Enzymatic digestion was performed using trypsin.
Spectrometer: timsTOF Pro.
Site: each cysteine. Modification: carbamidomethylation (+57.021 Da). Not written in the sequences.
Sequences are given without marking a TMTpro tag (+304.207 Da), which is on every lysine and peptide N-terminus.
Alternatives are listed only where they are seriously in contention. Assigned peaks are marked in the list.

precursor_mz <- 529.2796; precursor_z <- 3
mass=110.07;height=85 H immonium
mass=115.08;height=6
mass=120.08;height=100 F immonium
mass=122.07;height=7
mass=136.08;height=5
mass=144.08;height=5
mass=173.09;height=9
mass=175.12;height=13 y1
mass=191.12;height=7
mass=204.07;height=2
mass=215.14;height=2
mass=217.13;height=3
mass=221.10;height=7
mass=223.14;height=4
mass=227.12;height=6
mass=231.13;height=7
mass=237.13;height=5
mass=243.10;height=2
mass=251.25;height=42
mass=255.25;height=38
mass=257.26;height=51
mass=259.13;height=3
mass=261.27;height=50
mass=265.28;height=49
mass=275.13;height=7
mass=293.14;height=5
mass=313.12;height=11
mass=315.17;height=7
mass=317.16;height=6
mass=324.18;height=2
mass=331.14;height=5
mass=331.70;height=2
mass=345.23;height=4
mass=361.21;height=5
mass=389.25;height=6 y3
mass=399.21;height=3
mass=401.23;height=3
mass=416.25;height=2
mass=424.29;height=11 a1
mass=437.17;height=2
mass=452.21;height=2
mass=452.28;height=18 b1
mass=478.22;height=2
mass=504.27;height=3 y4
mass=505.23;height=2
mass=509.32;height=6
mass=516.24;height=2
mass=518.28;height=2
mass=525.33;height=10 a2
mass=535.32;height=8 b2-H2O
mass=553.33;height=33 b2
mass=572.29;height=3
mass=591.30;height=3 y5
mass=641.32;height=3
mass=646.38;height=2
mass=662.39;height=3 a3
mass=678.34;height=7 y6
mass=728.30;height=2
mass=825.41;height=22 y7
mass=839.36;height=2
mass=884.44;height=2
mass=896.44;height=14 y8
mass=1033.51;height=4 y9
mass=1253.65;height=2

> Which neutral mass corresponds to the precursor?
1584.817 Da; that is (m/z − 1.00728) times 3.

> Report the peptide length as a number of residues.
It contains 11 residues.

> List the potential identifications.
FTHAFSSDLTR, probability 0.99

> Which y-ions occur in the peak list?
y1, y3, y4, y5, y6, y7, y8 and y9.

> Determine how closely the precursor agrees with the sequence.
Since the calculated m/z is 529.2813, the error works out to -3.2 ppm.